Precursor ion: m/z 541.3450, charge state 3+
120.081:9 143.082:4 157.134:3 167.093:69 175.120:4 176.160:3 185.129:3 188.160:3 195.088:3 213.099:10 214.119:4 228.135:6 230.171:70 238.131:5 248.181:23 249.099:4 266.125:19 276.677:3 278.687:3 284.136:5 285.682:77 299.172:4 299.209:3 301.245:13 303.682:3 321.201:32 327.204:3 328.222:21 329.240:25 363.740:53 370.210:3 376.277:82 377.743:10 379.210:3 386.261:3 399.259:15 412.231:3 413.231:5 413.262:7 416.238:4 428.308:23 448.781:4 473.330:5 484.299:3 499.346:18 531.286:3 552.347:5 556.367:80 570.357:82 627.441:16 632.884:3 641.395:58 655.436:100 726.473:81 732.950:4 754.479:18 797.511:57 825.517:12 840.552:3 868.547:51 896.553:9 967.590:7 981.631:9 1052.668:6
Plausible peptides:
#1 (+229.16)-VVAGVAAALAH(+57.02)K(+229.16) (confidence 90%)
Molecular formula: C68[13C]8H130N18[15N]2O18 | Calculated monoisotopic mass: 1621.0081 Da | Intensity explained: 79% | Backbone bonds with an ion: 11 of 11 | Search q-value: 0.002 | Observed mass: 1621.013 Da | Order not shown by the fragments: none
Ion assignments:
120.081 9 n/a
143.082 4 AA internal
157.134 3 AL-28 internal
167.093 69 n/a
175.120 4 n/a
176.160 3 n/a
185.129 3 AL internal
188.160 3 n/a
195.088 3 n/a
213.099 10 n/a
214.119 4 AAA internal
228.135 6 VAG internal
230.171 70 tag ion
238.131 5 AH(+57.02)-28 internal
248.181 23 n/a
249.099 4 n/a
266.125 19 AH(+57.02) internal
276.677 3 n/a
278.687 3 n/a
284.136 5 n/a
285.682 77 y2^2
299.172 4 AGVA internal
299.209 3 n/a
301.245 13 a1
303.682 3 n/a
321.201 32 y3^2
327.204 3 VAGV internal
328.222 21 n/a
329.240 25 b1
363.740 53 n/a
370.210 3 n/a
376.277 82 y1
377.743 10 y4^2
379.210 3 LAH(+57.02) internal
386.261 3 n/a
399.259 15 n/a
412.231 3 n/a
413.231 5 n/a
413.262 7 y5^2
416.238 4 n/a
428.308 23 b2
448.781 4 y6^2
473.330 5 n/a
484.299 3 y7^2
499.346 18 b3
531.286 3 n/a
552.347 5 y2-18
556.367 80 b4
570.357 82 y2
627.441 16 a5
632.884 3 n/a
641.395 58 y3
655.436 100 b5
726.473 81 b6
732.950 4 n/a
754.479 18 y4
797.511 57 b7
825.517 12 y5
840.552 3 a8
868.547 51 b8
896.553 9 y6
967.590 7 y7
981.631 9 b9
1052.668 6 b10

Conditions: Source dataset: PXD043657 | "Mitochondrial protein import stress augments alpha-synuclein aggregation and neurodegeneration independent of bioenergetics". The sample is from Mus musculus. Sample conditions: material: spinal cord, Triton X-100 insoluble fraction; extract: 0.5% Triton X-100 insoluble fraction. Digestion protease: trypsin. Instrument = Orbitrap Fusion Lumos.